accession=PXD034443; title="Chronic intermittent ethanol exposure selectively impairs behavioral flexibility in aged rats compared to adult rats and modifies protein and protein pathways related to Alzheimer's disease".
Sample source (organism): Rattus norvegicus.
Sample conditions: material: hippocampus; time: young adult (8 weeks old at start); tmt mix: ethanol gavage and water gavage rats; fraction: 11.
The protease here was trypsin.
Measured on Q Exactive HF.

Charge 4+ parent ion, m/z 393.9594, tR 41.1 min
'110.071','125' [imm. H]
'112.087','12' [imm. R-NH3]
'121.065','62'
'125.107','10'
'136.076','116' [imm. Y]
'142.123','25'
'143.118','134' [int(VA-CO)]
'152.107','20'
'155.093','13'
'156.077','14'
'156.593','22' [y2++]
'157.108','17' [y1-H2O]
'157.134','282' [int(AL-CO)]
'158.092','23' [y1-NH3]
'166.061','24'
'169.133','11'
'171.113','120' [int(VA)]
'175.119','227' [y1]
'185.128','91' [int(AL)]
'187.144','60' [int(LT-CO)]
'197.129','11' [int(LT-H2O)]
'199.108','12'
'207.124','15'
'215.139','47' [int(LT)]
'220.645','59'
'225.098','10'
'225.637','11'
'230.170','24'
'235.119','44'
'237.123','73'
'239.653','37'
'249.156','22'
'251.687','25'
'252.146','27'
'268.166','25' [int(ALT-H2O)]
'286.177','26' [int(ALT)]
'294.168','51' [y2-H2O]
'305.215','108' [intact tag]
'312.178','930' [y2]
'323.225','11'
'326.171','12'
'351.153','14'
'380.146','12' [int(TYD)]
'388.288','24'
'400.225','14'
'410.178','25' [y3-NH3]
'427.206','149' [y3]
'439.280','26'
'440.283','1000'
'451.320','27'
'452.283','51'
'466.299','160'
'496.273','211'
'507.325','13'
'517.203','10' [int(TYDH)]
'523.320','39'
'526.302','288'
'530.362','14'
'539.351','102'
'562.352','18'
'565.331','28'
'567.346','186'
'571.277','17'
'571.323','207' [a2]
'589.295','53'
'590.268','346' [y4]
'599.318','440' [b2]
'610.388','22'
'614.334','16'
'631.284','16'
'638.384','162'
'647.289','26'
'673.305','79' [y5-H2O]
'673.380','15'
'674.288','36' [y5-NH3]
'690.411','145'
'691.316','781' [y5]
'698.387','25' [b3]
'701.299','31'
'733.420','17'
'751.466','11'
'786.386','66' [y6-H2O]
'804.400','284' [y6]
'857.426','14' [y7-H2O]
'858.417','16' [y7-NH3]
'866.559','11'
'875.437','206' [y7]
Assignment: (+304.21)-MYVALTYDHR
Est. probability: 99%
Modifications: a TMTpro tag on the N-terminus; Elemental formula: C65[13C]7H110N16[15N]2O19S; Error: -0.4 ppm; Intensity explained: 61%; Protein match: Dihydrolipoyllysine-residue succinyltransferase component of 2-oxoglutarate dehydrogenase complex, mitochondrial (Dlst, Q01205); Taxon: Rattus norvegicus; Specificity: one end was not made by the enzyme